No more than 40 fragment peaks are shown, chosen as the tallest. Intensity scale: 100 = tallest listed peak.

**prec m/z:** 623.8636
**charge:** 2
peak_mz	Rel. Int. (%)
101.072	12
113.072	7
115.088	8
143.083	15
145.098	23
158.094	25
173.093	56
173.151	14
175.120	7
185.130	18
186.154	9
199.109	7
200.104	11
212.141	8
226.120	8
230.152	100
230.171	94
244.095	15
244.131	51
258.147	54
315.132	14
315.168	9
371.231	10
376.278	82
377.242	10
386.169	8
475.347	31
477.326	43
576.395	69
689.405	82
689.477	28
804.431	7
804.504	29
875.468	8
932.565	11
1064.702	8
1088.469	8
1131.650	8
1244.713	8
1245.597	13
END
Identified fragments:
- 376.278: y1 +K(tmt)
- 475.347: y2 +V
- 576.395: y3 +T
- 689.477: y4 +I
- 804.504: y5 +D
- 932.565: y6 +Q
- 173.093: b2 +TA
- 244.131: b3 +A
- 315.168: b4 +A
- 226.120: b3-18
- 145.098: a2
- 315.132: internal AQD
- 386.169: internal AAQD
- 101.072: imm. Q
- 230.171: whole tag
Top hit: TAAAQDITVK(tmt) [confident]
Mods: a TMT 6/10/11-plex tag on K10 | Theoretical neutral mass: 1245.7132 Da | Error: -0.4 ppm | Explained intensity: 51% | Bonds covered: 8 of 9 | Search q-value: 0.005 | Taxon: Cupriavidus necator

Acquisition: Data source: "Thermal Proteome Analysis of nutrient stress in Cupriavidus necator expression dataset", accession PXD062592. Sample source (organism): Cupriavidus necator H16. Sample details: strain: H16; material: cells. Digested with trypsin. Instrument of acquisition: Q Exactive. Multiply charged fragments may be listed at their singly charged m/z, since the data were charge-deconvoluted.